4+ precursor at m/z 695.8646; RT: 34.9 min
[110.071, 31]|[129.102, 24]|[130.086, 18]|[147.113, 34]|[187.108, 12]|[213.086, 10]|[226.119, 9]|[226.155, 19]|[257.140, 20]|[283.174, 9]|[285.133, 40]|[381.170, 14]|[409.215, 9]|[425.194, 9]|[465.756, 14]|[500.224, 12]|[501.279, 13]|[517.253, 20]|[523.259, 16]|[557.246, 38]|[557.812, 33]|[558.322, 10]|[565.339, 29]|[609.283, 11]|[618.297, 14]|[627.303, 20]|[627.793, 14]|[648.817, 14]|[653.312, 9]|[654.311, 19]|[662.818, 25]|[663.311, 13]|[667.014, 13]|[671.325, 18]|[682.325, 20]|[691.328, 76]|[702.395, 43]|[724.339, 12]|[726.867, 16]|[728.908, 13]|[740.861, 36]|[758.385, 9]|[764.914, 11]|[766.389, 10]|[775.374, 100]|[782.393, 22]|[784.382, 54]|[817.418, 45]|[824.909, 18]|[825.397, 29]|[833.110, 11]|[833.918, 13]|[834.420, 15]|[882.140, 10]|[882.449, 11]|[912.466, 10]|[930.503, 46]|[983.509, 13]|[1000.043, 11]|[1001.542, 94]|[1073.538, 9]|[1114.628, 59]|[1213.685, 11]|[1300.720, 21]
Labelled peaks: 110.071 (imm(H)), 129.102 (y1-18), 130.086 (y1-17), 147.113 (y1), 187.108 (int VS), 213.086 (int PN(deam)), 226.155 (int PK), 257.140 (a2), 283.174 (y5^2), 285.133 (b2), 381.170 (b3-18), 409.215 (y7^2), 465.756 (y8^2), 500.224 (b4), 501.279 (y9^2), 523.259 (b16^3), 557.246 (b5), 557.812 (y10^2), 565.339 (y5), 618.297 (b12-18^2), 627.303 (b12^2), 654.311 (b6), 662.818 (b13^2), 667.014 (y20^3), 682.325 (b14-18^2), 691.328 (b14^2), 702.395 (y6), 728.908 (y14^2), 740.861 (b15^2), 758.385 (b23^3), 775.374 (b16-18^2), 782.393 (b7), 784.382 (b16^2), 817.418 (y7), 824.909 (b17-18^2), 825.397 (b17-17^2), 833.918 (b17^2), 834.420 (b17^2 13C), 930.503 (y8), 1000.043 (y20^2), 1001.542 (y9), 1114.628 (y10), 1213.685 (y11), 1300.720 (y12)
Plausible peptides:
  HFNTGPKPN(deam)STAAGVSVIALDHGFTIK 90%
Formula: C125H194N34O38
Monoisotopic mass: 2779.4293 Da
Precursor mass error: -0.0 ppm
Measured neutral mass: 2779.429 Da

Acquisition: Sample species: Homo sapiens. Enzymatic digestion was performed using trypsin. The instrument was Q Exactive Plus, and the fragmentation method was HCD.